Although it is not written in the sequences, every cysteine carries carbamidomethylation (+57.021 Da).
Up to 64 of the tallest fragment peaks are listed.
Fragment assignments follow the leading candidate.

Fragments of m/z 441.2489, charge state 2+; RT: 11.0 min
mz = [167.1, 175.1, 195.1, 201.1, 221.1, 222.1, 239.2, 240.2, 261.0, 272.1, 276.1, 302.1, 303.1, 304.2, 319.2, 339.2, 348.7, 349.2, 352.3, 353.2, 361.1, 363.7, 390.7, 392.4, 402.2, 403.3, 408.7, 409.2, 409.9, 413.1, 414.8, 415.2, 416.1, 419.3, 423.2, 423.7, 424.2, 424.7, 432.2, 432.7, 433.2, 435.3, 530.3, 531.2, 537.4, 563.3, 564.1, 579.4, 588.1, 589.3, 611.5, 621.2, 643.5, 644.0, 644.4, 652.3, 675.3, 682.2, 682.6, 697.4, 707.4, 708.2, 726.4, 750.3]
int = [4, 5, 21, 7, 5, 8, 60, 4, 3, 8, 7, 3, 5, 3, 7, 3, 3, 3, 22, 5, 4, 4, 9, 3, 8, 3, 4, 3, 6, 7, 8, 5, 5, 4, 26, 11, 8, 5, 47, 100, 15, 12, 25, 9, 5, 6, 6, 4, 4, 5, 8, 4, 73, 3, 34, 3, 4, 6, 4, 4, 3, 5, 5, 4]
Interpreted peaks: 175.1 y1, 221.1 b2-H2O, 222.1 b2-NH3, 239.2 b2, 303.1 y2, 352.3 b3, 353.2 b3 isotope, 390.7 y6++, 402.2 y3, 432.7 precursor-H2O++, 530.3 y4, 531.2 y4 isotope, 579.4 b5, 643.5 y5, 707.4 b6
Candidate: THLQVQR
ID confidence: very strong, 99%
Molecular formula: C37H64N14O11; Theoretical neutral mass: 880.4879 Da; Mass error: -5.3 ppm; Intensity explained: 48%; Bonds covered: 6 of 6; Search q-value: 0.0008; Protein match: Nuclear pore complex protein (AB1Y20_014351, A0AB34IFZ5); Position in protein: 798-804; Precursor neutral mass: 880.483 Da; Order not shown by the fragments: none

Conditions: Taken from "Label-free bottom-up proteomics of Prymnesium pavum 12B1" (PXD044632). The sample analysed here came from Prymnesium parvum. Recorded for this sample: strain: 12B1; material: lyophilized cell pellet; extract: tryptic peptides (urea/SDS lysate). Proteolysis: trypsin. Precursors were fragmented using CID; instrument: Orbitrap Fusion. Low-resolution MS/MS; allow 0.5 m/z on fragment masses.